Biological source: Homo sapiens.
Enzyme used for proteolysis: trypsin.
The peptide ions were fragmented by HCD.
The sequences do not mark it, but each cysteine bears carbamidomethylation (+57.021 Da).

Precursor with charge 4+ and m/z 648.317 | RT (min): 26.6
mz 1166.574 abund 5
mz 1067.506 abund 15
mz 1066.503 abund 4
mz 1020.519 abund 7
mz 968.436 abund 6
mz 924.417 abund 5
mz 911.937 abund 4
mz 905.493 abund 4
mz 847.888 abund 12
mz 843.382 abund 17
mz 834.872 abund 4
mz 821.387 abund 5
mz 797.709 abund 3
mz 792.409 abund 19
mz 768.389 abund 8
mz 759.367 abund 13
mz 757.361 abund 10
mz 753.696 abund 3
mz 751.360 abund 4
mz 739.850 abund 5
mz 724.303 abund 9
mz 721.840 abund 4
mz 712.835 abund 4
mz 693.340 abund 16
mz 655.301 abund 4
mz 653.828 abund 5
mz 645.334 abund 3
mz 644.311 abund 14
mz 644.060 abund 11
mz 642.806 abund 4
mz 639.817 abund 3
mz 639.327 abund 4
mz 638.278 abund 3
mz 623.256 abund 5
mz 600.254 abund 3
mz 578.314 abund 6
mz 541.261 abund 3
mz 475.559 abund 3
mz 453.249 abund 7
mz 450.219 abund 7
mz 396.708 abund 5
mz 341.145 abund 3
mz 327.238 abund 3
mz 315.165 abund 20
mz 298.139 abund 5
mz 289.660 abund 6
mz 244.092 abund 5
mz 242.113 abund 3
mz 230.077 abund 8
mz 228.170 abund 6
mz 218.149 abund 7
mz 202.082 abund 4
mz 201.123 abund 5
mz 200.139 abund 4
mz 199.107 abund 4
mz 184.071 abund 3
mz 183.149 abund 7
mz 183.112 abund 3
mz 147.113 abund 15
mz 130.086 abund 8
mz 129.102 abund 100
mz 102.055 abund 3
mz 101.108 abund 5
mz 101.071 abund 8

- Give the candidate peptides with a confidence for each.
  KADPENIKSEGDGTQDIVDKSSEK
Posterior probability: 99%

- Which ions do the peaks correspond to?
  immonium Q 101.07, a1 101.11, immonium E 102.06, y1-H2O 129.10, y1-NH3 130.09, y1 147.11, b2-NH3 183.11, b2 200.14, internal GDG 230.08, internal EN 244.09, y5++ 289.66, b3-NH3 298.14, b3 315.17, internal PEN 341.15, y7++ 396.71, y4 450.22, y8++ 453.25, b5 541.26, y5 578.31, b6-NH3 638.28, b12++ 642.81, precursor-NH3++++ 644.06, precursor-NH3++++ 13C 644.31, y12++ 653.83, b6 655.30, y6 693.34, b14-H2O++ 712.84, b14++ 721.84, y14++ 739.85, b7-NH3 751.36, y21+++ 759.37, b7 768.39, y7 792.41, y22+++ 797.71, y23+++ 821.39, b16-NH3++ 834.87, b16++ 843.38, y16++ 847.89, y8 905.49, y17++ 911.94, y9 1020.52

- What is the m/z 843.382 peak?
  That peak, m/z 843.382, is b16++: the first 16 residues (KADPENIKSEGDGTQD), charge 2+.

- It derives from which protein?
  Telomere-associated protein RIF1 (RIF1, Q5UIP0), residues 1505 to 1528.

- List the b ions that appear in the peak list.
  b2, b3, b5, b6, b7, b12, b14 and b16.

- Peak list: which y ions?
  y1, y4, y5, y6, y7, y8, y9, y12, y14, y16, y17, y21, y22 and y23.